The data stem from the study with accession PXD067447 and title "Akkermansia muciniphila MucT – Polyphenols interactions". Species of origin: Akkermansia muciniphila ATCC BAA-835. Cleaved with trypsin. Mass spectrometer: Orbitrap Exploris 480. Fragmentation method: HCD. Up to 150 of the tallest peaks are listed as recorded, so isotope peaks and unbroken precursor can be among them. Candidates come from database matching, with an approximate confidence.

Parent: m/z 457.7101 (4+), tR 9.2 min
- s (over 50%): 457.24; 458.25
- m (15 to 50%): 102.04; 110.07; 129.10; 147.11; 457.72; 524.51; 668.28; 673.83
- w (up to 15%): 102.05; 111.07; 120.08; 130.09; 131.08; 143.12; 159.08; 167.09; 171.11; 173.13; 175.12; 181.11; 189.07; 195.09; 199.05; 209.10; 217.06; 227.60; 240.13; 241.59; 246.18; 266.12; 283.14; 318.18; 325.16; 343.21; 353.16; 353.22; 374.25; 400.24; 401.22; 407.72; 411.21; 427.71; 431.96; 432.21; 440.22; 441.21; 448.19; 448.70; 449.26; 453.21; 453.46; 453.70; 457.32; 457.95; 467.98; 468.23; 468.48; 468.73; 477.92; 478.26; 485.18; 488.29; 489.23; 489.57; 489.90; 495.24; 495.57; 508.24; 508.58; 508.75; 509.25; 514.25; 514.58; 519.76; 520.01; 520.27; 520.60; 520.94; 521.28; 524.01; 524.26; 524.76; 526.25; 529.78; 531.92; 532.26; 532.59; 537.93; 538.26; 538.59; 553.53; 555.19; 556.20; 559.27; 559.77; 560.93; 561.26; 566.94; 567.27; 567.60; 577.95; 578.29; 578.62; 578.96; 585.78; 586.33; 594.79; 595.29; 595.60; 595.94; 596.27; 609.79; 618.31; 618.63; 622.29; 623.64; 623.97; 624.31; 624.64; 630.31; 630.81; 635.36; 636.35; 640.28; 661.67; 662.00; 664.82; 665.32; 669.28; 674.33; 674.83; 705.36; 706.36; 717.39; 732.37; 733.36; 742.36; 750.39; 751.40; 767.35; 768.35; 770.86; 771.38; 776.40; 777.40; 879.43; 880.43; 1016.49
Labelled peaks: a1 = 102.04 | imm(E) = 102.05 | imm(H) = 110.07 | imm(H) isotope = 111.07 | imm(F) = 120.08 | y1-H2O = 129.10 | y1-NH3 = 130.09 | int(SA-CO) = 131.08 | y1 = 147.11 | int(SA) = 159.08 | int(GH-CO) = 167.09 | a2 = 189.07 | int(GH) = 195.09 | b2-H2O = 199.05 | b2 = 217.06 | b5(2+) = 241.59 | int(AGH) = 266.12 | y5(2+) = 318.18 | y3 = 374.25 | y7(2+) = 440.22 | p-H2O(4+) = 453.21 | p-NH3(4+) = 453.46 | y4 = 488.29 | y13(3+) = 495.24 | y13(3+) isotope = 495.57 | y8(2+) = 508.75 | y8(2+) isotope = 509.25 | y14(3+) = 514.25 | y14(3+) isotope = 514.58 | y15(3+) = 537.93 | y15(3+) isotope = 538.26 | y15(3+) 2nd isotope = 538.59 | y9(2+) = 559.27 | y9(2+) isotope = 559.77 | y16(3+) = 566.94 | y16(3+) isotope = 567.27 | y10-H2O(2+) = 585.78 | y10(2+) = 594.79 | y10(2+) isotope = 595.29 | y11(2+) = 630.31 | y11(2+) isotope = 630.81 | y5 = 635.36 | y12-H2O(2+) = 664.82 | y12-NH3(2+) = 665.32 | y12(2+) = 673.83 | y12(2+) isotope = 674.33 | y12(2+) 2nd isotope = 674.83 | y6-NH3 = 733.36 | y13(2+) = 742.36 | y6 = 750.39 | y6 isotope = 751.40 | y14(2+) = 770.86 | y7 = 879.43 | y8 = 1016.49
Matches: {"[+26.0157]-CSAGHSAATHEDFNRAK": "85%"}
Calculated monoisotopic mass: 1826.8118 Da
Explained intensity: 37%
Backbone bonds with an ion: 15 of 16
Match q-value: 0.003
Protein's organism: Akkermansia muciniphila
Measured neutral mass: 1826.811 Da